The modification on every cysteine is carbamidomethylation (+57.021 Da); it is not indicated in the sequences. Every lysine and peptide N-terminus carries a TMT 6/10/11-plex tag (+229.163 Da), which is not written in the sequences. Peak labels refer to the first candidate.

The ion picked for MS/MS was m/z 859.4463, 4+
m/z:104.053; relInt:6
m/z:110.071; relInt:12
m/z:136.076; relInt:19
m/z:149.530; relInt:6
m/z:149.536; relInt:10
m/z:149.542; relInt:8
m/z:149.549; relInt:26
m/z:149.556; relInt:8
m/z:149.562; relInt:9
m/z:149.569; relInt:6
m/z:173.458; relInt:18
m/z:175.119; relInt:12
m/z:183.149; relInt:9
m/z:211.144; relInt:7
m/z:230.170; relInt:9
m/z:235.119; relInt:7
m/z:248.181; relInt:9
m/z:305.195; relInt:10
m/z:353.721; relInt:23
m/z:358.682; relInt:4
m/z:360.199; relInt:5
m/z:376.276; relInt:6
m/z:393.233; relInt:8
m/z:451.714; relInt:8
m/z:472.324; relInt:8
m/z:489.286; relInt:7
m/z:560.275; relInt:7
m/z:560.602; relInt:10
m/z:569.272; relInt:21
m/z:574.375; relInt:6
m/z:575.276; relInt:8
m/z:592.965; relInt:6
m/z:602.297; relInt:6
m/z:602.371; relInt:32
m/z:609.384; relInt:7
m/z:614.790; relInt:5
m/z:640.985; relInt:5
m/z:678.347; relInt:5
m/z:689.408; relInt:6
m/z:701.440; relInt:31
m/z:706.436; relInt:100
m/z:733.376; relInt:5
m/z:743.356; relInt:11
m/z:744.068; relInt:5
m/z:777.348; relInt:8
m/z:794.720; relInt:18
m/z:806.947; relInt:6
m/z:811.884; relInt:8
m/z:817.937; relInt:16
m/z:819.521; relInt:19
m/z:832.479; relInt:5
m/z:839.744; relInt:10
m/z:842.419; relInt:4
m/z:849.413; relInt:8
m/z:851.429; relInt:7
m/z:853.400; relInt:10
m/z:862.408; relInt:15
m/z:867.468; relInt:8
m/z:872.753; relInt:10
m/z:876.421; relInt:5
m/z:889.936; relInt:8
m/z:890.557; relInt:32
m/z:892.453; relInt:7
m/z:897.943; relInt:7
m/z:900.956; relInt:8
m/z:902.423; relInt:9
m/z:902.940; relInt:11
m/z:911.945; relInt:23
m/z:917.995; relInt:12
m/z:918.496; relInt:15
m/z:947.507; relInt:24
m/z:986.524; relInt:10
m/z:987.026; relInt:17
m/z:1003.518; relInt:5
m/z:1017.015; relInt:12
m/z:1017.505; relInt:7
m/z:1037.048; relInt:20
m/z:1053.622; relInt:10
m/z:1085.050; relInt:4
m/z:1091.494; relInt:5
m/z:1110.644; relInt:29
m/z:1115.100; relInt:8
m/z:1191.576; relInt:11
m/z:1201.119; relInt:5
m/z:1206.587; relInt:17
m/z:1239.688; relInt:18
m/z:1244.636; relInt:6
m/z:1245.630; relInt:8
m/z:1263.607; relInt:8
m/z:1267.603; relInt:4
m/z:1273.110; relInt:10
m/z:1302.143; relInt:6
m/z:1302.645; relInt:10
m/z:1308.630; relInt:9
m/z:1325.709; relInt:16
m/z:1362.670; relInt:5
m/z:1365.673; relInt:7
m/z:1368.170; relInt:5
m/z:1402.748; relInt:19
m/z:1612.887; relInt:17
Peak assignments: none made
Peptide matches: none found
Precursor neutral mass: 3433.756 Da

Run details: The sample comes from Homo sapiens. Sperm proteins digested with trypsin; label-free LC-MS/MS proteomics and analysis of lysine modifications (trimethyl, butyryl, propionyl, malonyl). Conditions of this sample: material: sperm from semen; clinical group: normal. Proteolytic enzyme: trypsin. Mass spectrometer: Orbitrap Fusion. Fragmentation method: HCD.